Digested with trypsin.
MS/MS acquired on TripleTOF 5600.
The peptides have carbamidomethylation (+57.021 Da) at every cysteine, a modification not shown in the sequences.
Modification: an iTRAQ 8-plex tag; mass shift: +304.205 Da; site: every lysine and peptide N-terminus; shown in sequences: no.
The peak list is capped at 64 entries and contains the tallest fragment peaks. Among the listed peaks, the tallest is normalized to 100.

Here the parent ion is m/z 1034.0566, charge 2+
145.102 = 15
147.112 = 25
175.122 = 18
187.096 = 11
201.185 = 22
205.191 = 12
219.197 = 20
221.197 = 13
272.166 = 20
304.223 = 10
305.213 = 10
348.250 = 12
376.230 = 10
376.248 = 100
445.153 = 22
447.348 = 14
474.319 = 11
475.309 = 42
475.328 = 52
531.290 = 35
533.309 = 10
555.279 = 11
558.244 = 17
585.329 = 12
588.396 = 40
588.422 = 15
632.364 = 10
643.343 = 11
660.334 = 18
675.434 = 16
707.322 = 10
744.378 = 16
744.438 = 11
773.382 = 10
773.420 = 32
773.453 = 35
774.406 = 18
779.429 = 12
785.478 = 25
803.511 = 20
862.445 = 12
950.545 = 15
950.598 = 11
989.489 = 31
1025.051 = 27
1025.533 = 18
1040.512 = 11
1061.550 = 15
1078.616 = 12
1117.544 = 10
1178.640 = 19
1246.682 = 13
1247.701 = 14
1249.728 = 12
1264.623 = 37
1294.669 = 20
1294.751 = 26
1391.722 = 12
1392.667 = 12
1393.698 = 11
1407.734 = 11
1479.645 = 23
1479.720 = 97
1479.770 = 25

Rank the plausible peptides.
* AVLSQFQTDLENLER (99%)

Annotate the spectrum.
| m/z | ion |
|---|---|
| 175.122 | y1 |
| 305.213 | cleaved tag |
| 348.250 | a1 |
| 376.248 | b1 |
| 475.309 | b2 |
| 531.290 | y4 |
| 588.396 | b3 |
| 660.334 | y5 |
| 675.434 | b4 |
| 773.420 | y6 |
| 785.478 | b5-18 |
| 950.545 | b6 |
| 989.489 | y8 |
| 1025.051 | precursor-18^2+ |
| 1025.533 | precursor-17^2+ |
| 1078.616 | b7 |
| 1117.544 | y9 |
| 1264.623 | y10 |
| 1294.669 | b9 |
| 1392.667 | y11 |
| 1479.720 | y12 |

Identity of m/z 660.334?
m/z: 660.334 | Ion: y5 | Description: the last 5 residues (ENLER), charge 1+

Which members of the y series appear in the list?
y1, y4, y5, y6, y8, y9, y10, y11 and y12.